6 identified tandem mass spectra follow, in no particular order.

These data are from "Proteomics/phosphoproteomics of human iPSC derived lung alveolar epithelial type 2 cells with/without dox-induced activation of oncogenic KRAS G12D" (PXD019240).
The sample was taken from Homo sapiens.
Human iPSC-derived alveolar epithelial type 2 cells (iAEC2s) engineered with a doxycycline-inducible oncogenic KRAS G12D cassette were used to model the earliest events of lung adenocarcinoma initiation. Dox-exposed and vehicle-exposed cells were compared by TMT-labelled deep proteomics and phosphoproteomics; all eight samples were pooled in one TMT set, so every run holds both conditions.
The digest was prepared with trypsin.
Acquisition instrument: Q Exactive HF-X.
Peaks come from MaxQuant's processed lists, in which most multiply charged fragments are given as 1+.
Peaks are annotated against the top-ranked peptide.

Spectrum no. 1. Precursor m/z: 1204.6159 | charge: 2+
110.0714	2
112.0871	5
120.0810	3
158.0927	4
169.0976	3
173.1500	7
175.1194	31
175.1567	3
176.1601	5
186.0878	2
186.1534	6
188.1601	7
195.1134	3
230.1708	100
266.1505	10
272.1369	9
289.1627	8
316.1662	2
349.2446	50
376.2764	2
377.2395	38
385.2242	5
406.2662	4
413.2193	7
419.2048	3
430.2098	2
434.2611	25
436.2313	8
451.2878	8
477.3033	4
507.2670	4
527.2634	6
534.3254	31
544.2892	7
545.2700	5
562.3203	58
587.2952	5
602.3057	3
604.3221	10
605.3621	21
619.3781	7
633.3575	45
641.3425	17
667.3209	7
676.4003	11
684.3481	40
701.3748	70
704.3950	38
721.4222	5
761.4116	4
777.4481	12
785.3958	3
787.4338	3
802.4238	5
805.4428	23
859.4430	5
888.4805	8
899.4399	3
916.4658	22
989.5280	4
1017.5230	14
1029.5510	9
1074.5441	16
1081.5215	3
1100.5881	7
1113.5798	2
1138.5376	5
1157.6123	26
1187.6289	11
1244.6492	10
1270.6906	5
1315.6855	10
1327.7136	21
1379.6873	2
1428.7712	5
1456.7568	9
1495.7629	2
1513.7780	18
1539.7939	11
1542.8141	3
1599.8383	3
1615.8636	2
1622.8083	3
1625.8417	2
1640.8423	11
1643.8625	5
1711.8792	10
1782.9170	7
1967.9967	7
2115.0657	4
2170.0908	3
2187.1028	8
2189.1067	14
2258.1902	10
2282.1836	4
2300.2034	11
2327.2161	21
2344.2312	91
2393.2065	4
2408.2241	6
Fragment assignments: {"175.1194": "y1 +R", "289.1627": "y2 +N", "436.2313": "y3 +F", "507.2670": "y4 +A", "604.3221": "y5 +P", "701.3748": "y6 +P", "802.4238": "y7 +T", "859.4430": "y8 +G", "916.4658": "y9 +G", "1029.5510": "y10 +I", "1100.5881": "y11 +A", "1157.6123": "y12 +G", "1270.6906": "y13 +I", "1327.7136": "y14 +G", "1456.7568": "y15 +E", "377.2395": "b1 +[+229.1629]-F", "434.2611": "b2 +G", "562.3203": "b3 +Q", "633.3575": "b4 +A", "704.3950": "b5 +A", "805.4428": "b6 +T", "1081.5215": "b8 +M[+15.9949]E", "1138.5376": "b9 +G", "1379.6873": "b12 +IGA", "158.0927": "y1-NH3", "272.1369": "y2-NH3", "419.2048": "y3-NH3", "587.2952": "y5-NH3", "684.3481": "y6-NH3", "785.3958": "y7-NH3", "899.4399": "y9-NH3", "1539.7939": "y16-CH4SO", "1640.8423": "y17-CH4SO", "1711.8792": "y18-CH4SO", "1782.9170": "y19-CH4SO", "1967.9967": "y21-CH4SO", "787.4338": "b6-H2O", "888.4805": "b7-CH4SO", "1017.5230": "b8-CH4SO", "1074.5441": "b9-CH4SO", "1187.6289": "b10-CH4SO", "1244.6492": "b11-CH4SO", "1315.6855": "b12-CH4SO", "1428.7712": "b13-CH4SO", "1542.8141": "b15-CH4SO", "1643.8625": "b16-CH4SO", "349.2446": "a1", "406.2662": "a2", "534.3254": "a3", "605.3621": "a4", "676.4003": "a5", "777.4481": "a6", "2408.2241": "precursor", "169.0976": "internal PA", "186.0878": "internal GQ", "195.1134": "internal PP", "266.1505": "internal PPA", "316.1662": "internal PAF", "413.2193": "internal PPAF", "430.2098": "internal PAFN", "527.2634": "internal PPAFN", "112.0871": "imm(R-NH3)", "120.0810": "imm(F)", "230.1708": "whole tag"}
Putative peptide: [+229.1629]-FGQAATM[+15.9949]EGIGAIGGTPPAFNR - 0.99

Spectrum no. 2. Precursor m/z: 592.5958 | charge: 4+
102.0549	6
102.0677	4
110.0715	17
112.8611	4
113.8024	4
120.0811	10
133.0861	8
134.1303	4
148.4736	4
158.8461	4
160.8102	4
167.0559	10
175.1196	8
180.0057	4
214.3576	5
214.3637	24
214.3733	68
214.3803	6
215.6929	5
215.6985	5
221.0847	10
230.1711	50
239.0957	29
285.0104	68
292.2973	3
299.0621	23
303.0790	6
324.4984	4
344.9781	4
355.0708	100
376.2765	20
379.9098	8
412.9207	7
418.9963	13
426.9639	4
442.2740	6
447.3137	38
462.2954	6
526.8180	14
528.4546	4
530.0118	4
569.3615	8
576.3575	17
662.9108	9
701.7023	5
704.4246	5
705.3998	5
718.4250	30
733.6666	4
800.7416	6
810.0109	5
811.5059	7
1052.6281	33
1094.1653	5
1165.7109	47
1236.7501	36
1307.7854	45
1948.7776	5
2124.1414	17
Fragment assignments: {"376.2765": "y1 +K[+229.1629]", "447.3137": "y2 +A", "576.3575": "y3 +E", "705.3998": "y4 +E", "462.2954": "b4^2", "1052.6281": "b5 +E", "526.8180": "b5^2", "1165.7109": "b6 +L", "1236.7501": "b7 +A", "412.9207": "b7^3", "1307.7854": "b8 +A", "718.4250": "b9^2 +Q", "102.0549": "imm(E)", "110.0715": "imm(H)", "230.1711": "whole tag"}
Putative peptide: [+229.1629]-AHQK[+229.1629]ELAAQLNEEAK[+229.1629] - 0.99

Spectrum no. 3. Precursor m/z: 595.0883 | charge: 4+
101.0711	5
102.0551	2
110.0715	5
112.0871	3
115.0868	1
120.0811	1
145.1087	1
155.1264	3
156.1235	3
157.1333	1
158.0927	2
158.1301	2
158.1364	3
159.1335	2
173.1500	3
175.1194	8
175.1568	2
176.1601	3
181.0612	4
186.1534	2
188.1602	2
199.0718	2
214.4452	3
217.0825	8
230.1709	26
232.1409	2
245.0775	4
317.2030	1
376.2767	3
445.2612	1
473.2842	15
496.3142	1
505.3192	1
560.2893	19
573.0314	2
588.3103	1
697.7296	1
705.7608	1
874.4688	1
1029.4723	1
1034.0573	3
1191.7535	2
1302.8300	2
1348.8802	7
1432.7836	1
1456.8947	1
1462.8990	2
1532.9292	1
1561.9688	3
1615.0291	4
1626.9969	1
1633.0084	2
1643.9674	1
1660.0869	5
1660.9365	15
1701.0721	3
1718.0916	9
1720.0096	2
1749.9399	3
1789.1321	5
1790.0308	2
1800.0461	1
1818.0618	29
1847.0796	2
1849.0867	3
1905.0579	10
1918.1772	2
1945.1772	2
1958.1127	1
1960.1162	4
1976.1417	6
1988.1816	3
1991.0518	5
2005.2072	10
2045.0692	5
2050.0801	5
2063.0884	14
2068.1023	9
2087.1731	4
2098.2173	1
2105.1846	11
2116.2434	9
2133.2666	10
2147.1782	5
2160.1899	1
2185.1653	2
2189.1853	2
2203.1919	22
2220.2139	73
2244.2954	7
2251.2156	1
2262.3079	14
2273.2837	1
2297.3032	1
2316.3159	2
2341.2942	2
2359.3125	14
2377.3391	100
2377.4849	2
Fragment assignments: {"376.2767": "y1 +K[+229.1629]", "505.3192": "y2 +E", "496.3142": "y4^2 +K[+229.1629]E", "1348.8802": "y5 +K[+229.1629]", "1818.0618": "y9", "317.2030": "b1 +[+229.1629]-S", "445.2612": "b2 +Q", "560.2893": "b3 +D", "1029.4723": "b7", "1800.0461": "y9-H2O", "2377.3391": "precursor", "101.0711": "imm(Q)", "102.0551": "imm(E)", "230.1709": "whole tag"}
Putative peptide: [+229.1629]-SQDPQEDK[+229.1629]K[+229.1629]EEK[+229.1629] - 0.90

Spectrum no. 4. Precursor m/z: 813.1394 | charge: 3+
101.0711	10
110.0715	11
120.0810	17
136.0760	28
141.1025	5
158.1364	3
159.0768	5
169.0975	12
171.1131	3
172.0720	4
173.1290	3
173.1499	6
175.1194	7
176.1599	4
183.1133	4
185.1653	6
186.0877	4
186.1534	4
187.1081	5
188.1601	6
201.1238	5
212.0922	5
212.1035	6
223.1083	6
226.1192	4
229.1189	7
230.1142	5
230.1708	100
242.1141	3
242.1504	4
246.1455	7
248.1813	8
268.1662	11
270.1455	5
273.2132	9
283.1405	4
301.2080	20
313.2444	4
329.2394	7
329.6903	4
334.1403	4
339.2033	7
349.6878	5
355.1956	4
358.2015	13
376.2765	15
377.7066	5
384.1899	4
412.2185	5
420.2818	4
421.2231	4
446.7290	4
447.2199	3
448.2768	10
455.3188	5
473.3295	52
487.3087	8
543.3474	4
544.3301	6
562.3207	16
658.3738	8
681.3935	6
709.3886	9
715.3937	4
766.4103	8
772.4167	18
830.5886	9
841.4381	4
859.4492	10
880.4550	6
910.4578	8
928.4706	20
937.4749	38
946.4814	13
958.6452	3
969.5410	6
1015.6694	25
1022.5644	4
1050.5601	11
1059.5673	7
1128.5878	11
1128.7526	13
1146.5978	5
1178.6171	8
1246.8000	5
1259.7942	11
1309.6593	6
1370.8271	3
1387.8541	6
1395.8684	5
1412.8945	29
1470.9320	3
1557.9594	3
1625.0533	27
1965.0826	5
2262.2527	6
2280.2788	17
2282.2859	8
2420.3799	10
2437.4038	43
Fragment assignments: {"376.2765": "y1 +K[+229.1629]", "473.3295": "y2 +P", "830.5886": "y3 +K[+229.1629]", "958.6452": "y4 +Q", "1015.6694": "y5 +G", "1128.7526": "y6 +L", "1259.7942": "y7 +M", "1387.8541": "y8 +Q", "1557.9594": "y10 +GL", "301.2080": "b1 +[+229.1629]-A", "448.2768": "b2 +F", "562.3207": "b3 +N", "709.3886": "b4 +F", "766.4103": "b5 +G", "880.4550": "b6 +N", "937.4749": "b7 +G", "1050.5601": "b8 +L", "1178.6171": "b9 +Q", "1309.6593": "b10 +M", "1965.0826": "b14", "455.3188": "y2-H2O", "1370.8271": "y8-NH3", "1022.5644": "b15-H2O^2", "273.2132": "a1", "420.2818": "a2", "681.3935": "a4", "2437.4038": "precursor", "543.3474": "internal GQK[+229.1629]", "101.0711": "imm(Q)", "120.0810": "imm(F)", "230.1708": "whole tag"}
Putative peptide: [+229.1629]-AFNFGNGLQMLGQK[+229.1629]PK[+229.1629] - 0.99

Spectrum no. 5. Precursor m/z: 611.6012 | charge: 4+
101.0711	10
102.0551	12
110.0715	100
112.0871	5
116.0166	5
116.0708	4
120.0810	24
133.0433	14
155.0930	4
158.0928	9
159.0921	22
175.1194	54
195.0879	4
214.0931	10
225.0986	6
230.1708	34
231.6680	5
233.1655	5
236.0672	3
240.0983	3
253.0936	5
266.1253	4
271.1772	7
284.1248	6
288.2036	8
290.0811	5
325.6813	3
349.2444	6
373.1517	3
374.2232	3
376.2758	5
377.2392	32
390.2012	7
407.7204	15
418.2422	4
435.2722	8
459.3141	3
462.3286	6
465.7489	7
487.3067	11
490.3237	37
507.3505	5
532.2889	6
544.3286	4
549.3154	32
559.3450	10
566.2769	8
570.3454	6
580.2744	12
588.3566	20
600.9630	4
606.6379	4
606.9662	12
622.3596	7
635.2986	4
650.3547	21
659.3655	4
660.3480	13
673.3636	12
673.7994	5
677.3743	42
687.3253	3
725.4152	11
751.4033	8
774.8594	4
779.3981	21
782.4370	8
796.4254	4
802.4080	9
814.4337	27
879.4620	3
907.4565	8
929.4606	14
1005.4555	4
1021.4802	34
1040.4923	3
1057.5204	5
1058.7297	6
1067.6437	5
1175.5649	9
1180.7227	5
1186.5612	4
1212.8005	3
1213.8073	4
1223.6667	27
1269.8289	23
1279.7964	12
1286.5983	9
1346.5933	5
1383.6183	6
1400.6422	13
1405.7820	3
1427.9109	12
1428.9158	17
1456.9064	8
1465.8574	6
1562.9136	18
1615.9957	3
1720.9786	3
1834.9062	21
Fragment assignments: {"175.1194": "y1 +R", "673.3636": "y6", "802.4080": "y7 +E", "1058.7297": "b3 +[+229.1629]-K[+229.1629]K[+229.1629]N", "1212.8005": "b5 +PG", "1269.8289": "b6 +G", "158.0928": "y1-NH3", "101.0711": "imm(Q)", "102.0551": "imm(E)", "112.0871": "imm(R-NH3)", "159.0921": "imm(W)", "230.1708": "whole tag", "1213.8073": "b5 M+1"}
Putative peptide: [+229.1629]-K[+229.1629]K[+229.1629]NPGGWWEGELQAR - 0.90

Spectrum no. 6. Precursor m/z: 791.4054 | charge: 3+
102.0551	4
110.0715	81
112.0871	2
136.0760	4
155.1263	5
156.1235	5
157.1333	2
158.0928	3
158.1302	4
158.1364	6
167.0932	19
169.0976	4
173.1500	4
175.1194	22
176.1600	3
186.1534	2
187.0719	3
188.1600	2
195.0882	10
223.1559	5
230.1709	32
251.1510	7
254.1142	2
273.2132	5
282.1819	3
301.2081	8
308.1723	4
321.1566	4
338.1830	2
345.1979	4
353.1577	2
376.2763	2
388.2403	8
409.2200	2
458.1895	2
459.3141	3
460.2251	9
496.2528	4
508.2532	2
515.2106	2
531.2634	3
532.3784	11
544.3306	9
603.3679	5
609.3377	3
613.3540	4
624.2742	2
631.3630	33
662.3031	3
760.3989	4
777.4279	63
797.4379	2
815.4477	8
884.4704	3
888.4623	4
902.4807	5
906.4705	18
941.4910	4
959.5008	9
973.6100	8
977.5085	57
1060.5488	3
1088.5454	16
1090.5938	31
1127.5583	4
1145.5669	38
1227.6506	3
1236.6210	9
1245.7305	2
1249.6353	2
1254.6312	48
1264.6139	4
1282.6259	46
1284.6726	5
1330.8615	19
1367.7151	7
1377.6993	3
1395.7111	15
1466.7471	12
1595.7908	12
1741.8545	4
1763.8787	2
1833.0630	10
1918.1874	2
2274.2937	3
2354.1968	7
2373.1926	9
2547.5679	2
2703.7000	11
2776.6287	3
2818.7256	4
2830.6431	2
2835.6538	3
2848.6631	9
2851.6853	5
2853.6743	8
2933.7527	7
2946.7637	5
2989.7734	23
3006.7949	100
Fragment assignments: {"175.1194": "y1 +R", "338.1830": "y2 +Y", "409.2200": "y3 +A", "496.2528": "y4 +S", "609.3377": "y5 +L", "777.4279": "y7 +PA", "906.4705": "y8 +E", "977.5085": "y9 +A", "1090.5938": "y10 +L", "1227.6506": "y11 +H", "1284.6726": "y12 +G", "1741.8545": "y17", "301.2081": "b1 +[+229.1629]-A", "388.2403": "b2 +S", "544.3306": "b4 +VG", "631.3630": "b5 +S", "815.4477": "b7 +PS", "902.4807": "b8 +S", "959.5008": "b9 +G", "1088.5454": "b10 +E", "1145.5669": "b11 +G", "1282.6259": "b12 +H", "1395.7111": "b13 +L", "1466.7471": "b14 +A", "1595.7908": "b15 +E", "1763.8787": "b17 +PA", "158.0928": "y1-NH3", "321.1566": "y2-NH3", "760.3989": "y7-NH3", "888.4623": "y8-H2O", "613.3540": "b5-H2O", "797.4379": "b7-H2O", "884.4704": "b8-H2O", "941.4910": "b9-H2O", "1127.5583": "b11-H2O", "1264.6139": "b12-H2O", "1377.6993": "b13-H2O", "273.2132": "a1", "459.3141": "a3", "603.3679": "a5", "1060.5488": "a10", "1254.6312": "a12", "1367.7151": "a13", "167.0932": "internal GH-CO", "169.0976": "internal PA", "187.0719": "internal GE", "195.0882": "internal GH", "223.1559": "internal HL-CO", "251.1510": "internal HL", "282.1819": "internal PAL", "308.1723": "internal GHL", "458.1895": "internal PSSGE", "515.2106": "internal PSSGEG", "102.0551": "imm(E)", "110.0715": "imm(H)", "112.0871": "imm(R-NH3)", "136.0760": "imm(Y)", "230.1709": "whole tag"}
Putative peptide: [+229.1629]-ASVGSPSSGEGHLAEPALSAYR - 0.99